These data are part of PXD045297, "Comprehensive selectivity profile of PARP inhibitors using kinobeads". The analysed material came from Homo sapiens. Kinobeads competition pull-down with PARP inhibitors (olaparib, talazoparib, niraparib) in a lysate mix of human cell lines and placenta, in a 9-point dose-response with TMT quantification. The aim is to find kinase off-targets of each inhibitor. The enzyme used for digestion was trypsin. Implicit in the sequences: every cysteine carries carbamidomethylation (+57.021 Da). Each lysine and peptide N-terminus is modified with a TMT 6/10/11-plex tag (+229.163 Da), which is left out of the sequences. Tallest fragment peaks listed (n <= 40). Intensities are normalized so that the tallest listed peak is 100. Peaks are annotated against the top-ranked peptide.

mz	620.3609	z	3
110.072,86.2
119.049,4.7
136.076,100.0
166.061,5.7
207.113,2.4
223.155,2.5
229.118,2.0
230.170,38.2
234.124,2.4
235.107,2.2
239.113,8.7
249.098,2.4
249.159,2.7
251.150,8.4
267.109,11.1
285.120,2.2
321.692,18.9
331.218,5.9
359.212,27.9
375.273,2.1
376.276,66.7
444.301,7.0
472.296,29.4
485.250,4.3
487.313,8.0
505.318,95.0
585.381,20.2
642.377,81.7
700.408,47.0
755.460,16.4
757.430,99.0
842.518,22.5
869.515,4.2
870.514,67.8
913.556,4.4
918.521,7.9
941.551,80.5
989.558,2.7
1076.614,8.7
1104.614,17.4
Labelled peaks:
* 110.072 = imm(H)
* 136.076 = imm(Y)
* 207.113 = internal AY-CO
* 223.155 = internal IH-CO
* 229.118 = internal LD
* 230.170 = intact tag
* 235.107 = internal AY
* 239.113 = internal HE-CO
* 249.098 = internal HE-H2O
* 251.150 = internal IH
* 267.109 = internal HE
* 321.692 = y3++
* 331.218 = a1+
* 359.212 = b1+
* 376.276 = y1+
* 444.301 = a2+
* 472.296 = b2+
* 485.250 = internal AYIH
* 505.318 = y2+
* 585.381 = b3+
* 642.377 = y3+
* 700.408 = b4+
* 755.460 = y4+
* 757.430 = b5+
* 842.518 = a6+
* 870.514 = b6+
* 913.556 = a7+
* 918.521 = y5+
* 941.551 = b7+
* 989.558 = y6+
* 1076.614 = a8+
* 1104.614 = b8+
Candidate sequences:
#1 EILDGLAYIHEK, 0.99
PTMs: only the fixed ones
Theoretical neutral mass: 1858.0606 Da
Precursor mass error: +0.1 ppm
Explained intensity: 97%
Bonds covered: 11 of 11
From protein: eIF-2-alpha kinase GCN2 (EIF2AK4, Q9P2K8)
Position in protein: 831-842
Organism: Homo sapiens
Neutral mass: 1858.061 Da